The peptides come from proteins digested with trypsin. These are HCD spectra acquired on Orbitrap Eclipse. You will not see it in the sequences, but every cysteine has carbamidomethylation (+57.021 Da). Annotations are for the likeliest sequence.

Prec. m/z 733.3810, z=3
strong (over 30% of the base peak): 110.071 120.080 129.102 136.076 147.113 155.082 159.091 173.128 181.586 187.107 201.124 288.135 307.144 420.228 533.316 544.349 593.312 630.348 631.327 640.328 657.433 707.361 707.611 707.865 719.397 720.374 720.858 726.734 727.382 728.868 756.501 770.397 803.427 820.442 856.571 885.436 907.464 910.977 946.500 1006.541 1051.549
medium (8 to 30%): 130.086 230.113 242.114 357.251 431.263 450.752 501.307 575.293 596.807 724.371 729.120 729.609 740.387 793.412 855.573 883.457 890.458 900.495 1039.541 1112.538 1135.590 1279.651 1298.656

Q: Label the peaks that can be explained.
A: 110.071 imm H, 129.102 y1-H2O, 130.086 y1-NH3, 136.076 imm Y, 147.113 y1, 155.082 b2, 159.091 imm W, 173.128 int SL-CO, 187.107 int SV, 201.124 int SL, 242.114 b3, 288.135 int TW, 307.144 y2, 420.228 y3, 450.752 b9++, 533.316 y4, 575.293 b6-H2O, 593.312 b6, 596.807 b11++, 631.327 b12-H2O++, 640.328 b12++, 719.397 y5, 727.382 precursor-H2O+++, 740.387 b14++, 803.427 y13++, 820.442 y6, 900.495 b9, 946.500 b17++, 1006.541 y8, 1135.590 y9, 1279.651 b12, 1298.656 y10

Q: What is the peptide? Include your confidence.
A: PGSLTHPPLYESVTWIICK - 0.99

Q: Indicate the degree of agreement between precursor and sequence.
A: The m/z should be 733.3820 in theory, so the error is -1.4 ppm.

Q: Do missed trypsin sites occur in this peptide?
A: Missed cleavages: none.

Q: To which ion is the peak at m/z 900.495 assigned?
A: m/z: 900.495 | Ion: b9 | Description: the first 9 residues (PGSLTHPPL), charge 1+

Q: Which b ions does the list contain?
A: b2, b3, b6, b9, b11, b12, b14 and b17.